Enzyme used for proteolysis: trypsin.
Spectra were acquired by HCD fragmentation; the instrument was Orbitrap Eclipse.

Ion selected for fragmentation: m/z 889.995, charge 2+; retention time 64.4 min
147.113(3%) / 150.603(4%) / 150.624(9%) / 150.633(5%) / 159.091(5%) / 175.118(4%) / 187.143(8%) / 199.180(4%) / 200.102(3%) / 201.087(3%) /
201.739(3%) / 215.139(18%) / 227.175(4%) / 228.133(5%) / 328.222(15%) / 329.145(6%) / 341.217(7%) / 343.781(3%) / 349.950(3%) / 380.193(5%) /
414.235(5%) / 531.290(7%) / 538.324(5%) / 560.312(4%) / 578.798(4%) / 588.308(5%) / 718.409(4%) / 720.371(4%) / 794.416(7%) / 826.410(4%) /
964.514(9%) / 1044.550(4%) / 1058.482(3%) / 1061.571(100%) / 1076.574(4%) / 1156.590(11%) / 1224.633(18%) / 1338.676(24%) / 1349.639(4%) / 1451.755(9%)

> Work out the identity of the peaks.
175.118 -> y(1) +R; 560.312 -> y(6); 794.416 -> y(8) +FS; 964.514 -> y(10) +GL; 1061.571 -> y(11) +P; 531.290 -> y(11)^2; 1224.633 -> y(12) +Y; 1338.676 -> y(13) +N; 1451.755 -> y(14) +L; 215.139 -> b(2) +TL; 328.222 -> b(3) +L; 718.409 -> b(6) +LNY; 1044.550 -> y(11)-17; 538.324 -> b(5)-17; 187.143 -> a(2); 199.180 -> LL-28 internal; 227.175 -> LL internal; 228.133 -> LN internal; 341.217 -> LLN internal

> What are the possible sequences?
TLLLNYPGLFSGGLASR, very strong, 99%

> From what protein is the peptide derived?
AT14148p (Sccpdh1, Q9VN86), residues 302 to 318.

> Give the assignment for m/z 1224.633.
The peak at m/z 1224.633 is the ion y(12), which here means the last 12 residues (YPGLFSGGLASR), charge 1+.

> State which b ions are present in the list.
b2, b3 and b6.

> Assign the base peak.
The annotation at m/z 1061.571 is y(11), which stands for the last 11 residues (PGLFSGGLASR), charge 1+.